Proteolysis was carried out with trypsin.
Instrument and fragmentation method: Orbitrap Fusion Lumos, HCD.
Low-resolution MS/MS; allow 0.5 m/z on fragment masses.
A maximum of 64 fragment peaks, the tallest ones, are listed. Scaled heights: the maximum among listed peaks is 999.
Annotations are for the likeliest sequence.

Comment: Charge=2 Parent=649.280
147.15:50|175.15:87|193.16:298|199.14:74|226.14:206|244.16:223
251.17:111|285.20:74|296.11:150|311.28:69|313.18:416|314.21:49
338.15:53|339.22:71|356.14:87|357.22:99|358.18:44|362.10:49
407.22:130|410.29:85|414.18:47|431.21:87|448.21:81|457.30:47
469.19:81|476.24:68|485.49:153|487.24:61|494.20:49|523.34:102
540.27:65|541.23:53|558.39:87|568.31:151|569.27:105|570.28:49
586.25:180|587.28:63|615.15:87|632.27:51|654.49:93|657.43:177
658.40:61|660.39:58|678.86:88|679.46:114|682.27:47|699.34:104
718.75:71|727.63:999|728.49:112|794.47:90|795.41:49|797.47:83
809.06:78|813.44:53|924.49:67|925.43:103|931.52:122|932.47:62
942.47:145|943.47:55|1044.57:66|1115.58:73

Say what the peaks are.
mz,ion
175.15,y2-H2O
193.16,y2
226.14,b2-H2O
244.16,b2
338.15,y3-H2O
356.14,y3 or b3-NH3
469.19,b4-H2O
487.24,b4
568.31,b5-H2O
586.25,b5
587.28,b5 M+1
682.27,b6-NH3
699.34,b6
794.47,y7-NH3
813.44,b7
924.49,b8-H2O
925.43,y8
942.47,b8
943.47,b8 M+1

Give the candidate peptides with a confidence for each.
ENENVINEYSS
Reliability: 0.99

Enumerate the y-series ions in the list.
y2 and y8.

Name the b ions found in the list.
b2, b4, b5, b6, b7 and b8.